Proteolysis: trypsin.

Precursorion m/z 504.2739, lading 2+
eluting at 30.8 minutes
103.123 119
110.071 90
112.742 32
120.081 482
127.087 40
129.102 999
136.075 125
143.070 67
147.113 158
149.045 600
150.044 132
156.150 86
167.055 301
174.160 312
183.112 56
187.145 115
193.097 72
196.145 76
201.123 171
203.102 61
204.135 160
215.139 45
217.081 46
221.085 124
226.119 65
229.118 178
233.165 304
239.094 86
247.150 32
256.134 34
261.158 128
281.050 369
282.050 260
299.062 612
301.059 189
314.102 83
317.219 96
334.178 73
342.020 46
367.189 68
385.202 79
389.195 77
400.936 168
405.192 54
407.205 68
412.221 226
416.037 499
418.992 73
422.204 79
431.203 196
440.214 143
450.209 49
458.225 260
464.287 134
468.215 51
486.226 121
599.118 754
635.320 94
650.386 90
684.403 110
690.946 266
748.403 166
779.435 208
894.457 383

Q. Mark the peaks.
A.
y1 147.113
y2 204.135
y3 317.219
y4 464.287
y6 650.386
y7 779.435
y8 894.457
b2 229.118
y1-H2O 129.102
a2 201.123
imm(F) 120.081

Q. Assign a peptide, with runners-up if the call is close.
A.
1) IDESVFIGK (secure, 99%)

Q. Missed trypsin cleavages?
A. No missed cleavages.

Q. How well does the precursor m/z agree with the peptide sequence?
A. With a calculated m/z of 504.2740, the error comes to -0.3 ppm.

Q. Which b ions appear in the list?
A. b2.